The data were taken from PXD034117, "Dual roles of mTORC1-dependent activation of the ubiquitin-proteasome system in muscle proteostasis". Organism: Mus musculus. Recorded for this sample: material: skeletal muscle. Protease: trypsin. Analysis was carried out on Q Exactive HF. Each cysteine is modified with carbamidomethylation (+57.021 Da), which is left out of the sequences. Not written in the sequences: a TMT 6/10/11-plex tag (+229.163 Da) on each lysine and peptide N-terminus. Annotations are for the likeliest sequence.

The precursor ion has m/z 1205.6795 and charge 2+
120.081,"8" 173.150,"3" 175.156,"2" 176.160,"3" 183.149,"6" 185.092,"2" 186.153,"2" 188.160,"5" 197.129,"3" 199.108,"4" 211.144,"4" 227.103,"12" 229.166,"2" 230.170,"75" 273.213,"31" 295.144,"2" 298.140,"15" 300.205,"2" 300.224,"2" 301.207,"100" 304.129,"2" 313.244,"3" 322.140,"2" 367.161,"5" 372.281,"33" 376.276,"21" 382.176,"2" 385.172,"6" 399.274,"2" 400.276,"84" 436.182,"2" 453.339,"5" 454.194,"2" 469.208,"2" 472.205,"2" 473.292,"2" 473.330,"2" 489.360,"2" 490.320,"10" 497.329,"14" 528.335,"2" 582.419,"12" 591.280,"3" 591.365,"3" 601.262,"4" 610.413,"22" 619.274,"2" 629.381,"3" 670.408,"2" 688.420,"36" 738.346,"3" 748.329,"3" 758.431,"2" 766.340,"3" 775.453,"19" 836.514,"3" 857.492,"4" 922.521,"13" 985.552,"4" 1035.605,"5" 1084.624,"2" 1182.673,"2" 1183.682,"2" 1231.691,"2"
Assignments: y1 = 376.276, y2 = 490.320, y3 = 591.365, y4 = 688.420, y5 = 775.453, y6 = 922.521, y7 = 1035.605, y8 = 1182.673, b1 = 301.207, b2 = 400.276, b3 = 497.329, b4 = 610.413, b6 = 836.514, y2-NH3 = 473.292, y4-H2O = 670.408, y5-NH3 = 758.431, a1 = 273.213, a2 = 372.281, a4 = 582.419, int. PI-CO = 183.149, int. SP = 185.092, int. VP = 197.129, int. PT = 199.108, int. PI = 211.144, int. PE = 227.103, int. FF = 295.144, int. PEA = 298.140, int. SSF-H2O = 304.129, int. SSF = 322.140, int. SFF = 382.176, int. PEAS = 385.172, int. SSFF = 469.208, int. PEASS = 472.205, int. PEASSF = 619.274, immonium F = 120.081, cleaved tag = 230.170, y8 isotope = 1183.682
Assignment: AVPIPEASSFFIFSPTNK - 0.99
Molecular formula: C109[13C]8H178N22[15N]2O30 | Monoisotopic mass: 2409.3350 Da | Precursor mass error: +3.9 ppm | Share of listed intensity explained: 88% | Source protein: Voltage-dependent L-type calcium channel subunit alpha-1S (Cacna1s, Q02789) | Species: Mus musculus | Observed mass: 2409.344 Da | Order not shown by the fragments: P5-E6, A7-F10